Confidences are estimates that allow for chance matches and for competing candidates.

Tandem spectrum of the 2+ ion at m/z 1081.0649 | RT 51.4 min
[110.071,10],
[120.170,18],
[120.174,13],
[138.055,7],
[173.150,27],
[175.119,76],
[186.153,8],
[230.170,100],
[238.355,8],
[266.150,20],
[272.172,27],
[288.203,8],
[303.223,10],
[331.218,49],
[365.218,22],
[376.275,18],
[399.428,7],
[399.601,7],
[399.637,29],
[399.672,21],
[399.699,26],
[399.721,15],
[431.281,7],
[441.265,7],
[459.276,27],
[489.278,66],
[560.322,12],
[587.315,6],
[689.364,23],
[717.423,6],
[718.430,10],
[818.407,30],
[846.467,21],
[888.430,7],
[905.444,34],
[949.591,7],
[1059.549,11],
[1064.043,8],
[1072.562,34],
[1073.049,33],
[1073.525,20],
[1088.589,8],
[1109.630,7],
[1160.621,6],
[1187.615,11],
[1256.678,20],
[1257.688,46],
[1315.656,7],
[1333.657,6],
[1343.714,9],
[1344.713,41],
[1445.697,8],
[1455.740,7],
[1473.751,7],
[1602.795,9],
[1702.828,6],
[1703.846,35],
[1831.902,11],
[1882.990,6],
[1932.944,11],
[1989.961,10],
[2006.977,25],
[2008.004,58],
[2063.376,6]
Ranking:
1) [TMT6plex]-TQTEESPALEELQTSLR [99%]
Formula: C88[13C]4H154N23[15N]O35 | Theoretical neutral mass: 2160.1113 Da | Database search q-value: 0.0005 | Source protein: Torsin-4A (Tor4a, D3ZG57) | Protein's organism: Rattus norvegicus | Order not shown by the fragments: P7-A8, L9-E10, L12-S15
Fragment annotation:
- 175.12: y1
- 288.20: y2
- 717.42: y6
- 846.47: y7
- 1088.59: y9
- 1256.68: y11
- 1343.71: y12
- 1702.83: y15
- 331.22: b1
- 459.28: b2
- 560.32: b3
- 689.36: b4
- 818.41: b5
- 905.44: b6
- 1073.53: b8
- 1315.66: b10
- 587.32: y5-NH3
- 1455.74: y13-NH3
- 441.27: b2-H2O
- 303.22: a1
- 431.28: a2
- 230.17: whole tag

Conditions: organism=Rattus norvegicus. Enzymatic digestion was performed using trypsin. Instrument = Q Exactive; fragmentation = HCD.